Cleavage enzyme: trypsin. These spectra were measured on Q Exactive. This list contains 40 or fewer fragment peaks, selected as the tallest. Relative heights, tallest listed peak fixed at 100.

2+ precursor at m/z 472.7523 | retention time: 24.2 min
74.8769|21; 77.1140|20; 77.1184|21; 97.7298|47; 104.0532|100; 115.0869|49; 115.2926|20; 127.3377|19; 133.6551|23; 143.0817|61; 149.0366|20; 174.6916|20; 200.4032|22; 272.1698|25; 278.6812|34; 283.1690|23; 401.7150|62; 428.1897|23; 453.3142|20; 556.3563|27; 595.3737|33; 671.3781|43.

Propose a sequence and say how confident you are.
AAMDGVKPR
Assignment confidence: 98%

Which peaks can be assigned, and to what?
104.05 imm(M), 115.09 a2+, 143.08 b2+, 272.17 y2+, 278.68 y5++, 401.72 y7++, 556.36 y5+, 671.38 y6+